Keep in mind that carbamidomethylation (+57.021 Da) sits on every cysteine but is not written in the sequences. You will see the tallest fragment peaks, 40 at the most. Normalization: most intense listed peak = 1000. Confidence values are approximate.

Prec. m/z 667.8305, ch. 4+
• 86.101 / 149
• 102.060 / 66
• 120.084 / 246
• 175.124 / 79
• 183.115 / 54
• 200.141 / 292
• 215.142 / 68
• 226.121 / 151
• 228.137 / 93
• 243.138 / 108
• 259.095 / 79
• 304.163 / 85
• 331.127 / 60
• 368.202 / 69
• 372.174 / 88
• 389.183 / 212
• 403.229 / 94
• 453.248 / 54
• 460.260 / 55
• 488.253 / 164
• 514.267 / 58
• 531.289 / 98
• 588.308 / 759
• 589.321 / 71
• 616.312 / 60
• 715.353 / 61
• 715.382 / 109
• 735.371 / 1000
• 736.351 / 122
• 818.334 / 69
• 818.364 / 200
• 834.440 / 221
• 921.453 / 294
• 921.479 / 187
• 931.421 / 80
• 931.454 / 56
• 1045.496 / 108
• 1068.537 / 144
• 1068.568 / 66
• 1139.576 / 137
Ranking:
1) NLPQYVSNELLEEAFSVFGQVER [0.99]
Calculated monoisotopic mass: 2667.3180 Da | Bond coverage: 14 of 22 | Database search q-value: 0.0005 | Protein: Non-POU domain-containing octamer-binding protein (NONO, Q15233) | Taxon: Homo sapiens | Neutral mass: 2667.293 Da
Peak labels: 200.141: a2, 228.137: b2, 259.095: EE internal, 304.163: y2, 331.127: SNE internal, 372.174: LEE internal, 389.183: PQY internal, 403.229: y3, 453.248: b4, 488.253: PQYV internal, 514.267: y4-NH3, 531.289: y4, 588.308: y5, 616.312: b5, 715.382: b6, 735.371: y6, 834.440: y7, 921.479: y8, 1045.496: b9, 1068.537: y9, 1139.576: y10

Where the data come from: Biological source: Homo sapiens. One-shot shotgun proteome profiling of a human induced pluripotent stem cell line without prefractionation, using a long monolithic silica C18 capillary column and a long gradient. Measurements were made in triplicate to build a customised protein database. Recorded for this sample: strain: 201B7 induced pluripotent stem cell line (passage 32); material: cell lysate tryptic digest. Protein digestion was performed with trypsin. Source instrument: TripleTOF 5600.